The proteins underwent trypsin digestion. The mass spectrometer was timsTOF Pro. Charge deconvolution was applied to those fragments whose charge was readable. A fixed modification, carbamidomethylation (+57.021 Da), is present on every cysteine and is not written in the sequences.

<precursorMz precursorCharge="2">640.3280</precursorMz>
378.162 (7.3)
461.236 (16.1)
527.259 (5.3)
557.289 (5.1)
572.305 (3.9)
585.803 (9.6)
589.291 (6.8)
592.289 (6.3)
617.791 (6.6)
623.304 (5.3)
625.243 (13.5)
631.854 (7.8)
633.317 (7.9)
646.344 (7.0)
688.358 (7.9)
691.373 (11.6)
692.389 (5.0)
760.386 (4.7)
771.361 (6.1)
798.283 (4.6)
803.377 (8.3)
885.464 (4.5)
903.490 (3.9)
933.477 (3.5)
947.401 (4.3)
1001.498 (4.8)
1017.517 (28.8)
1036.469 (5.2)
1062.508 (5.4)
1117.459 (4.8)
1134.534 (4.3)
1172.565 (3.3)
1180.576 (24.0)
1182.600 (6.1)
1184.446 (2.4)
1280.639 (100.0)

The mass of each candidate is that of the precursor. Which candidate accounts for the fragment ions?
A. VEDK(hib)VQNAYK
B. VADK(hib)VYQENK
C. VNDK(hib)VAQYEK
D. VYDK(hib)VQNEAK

The answer is D, VYDK(hib)VQNEAK. Series b and y, matched ions: 2 for A, 1 for B, 1 for C and 10 for D.

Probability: 90%
Fragment assignments: {"y4": 461.236, "y5": 589.291, "y6": 688.358, "y8": 1017.517, "y9": 1180.576, "b3": 378.162, "b4": 592.289, "b5": 691.373, "b7": 933.477, "b8": 1062.508, "y7-NH3": 885.464, "internal DK(hib)VQ": 557.289}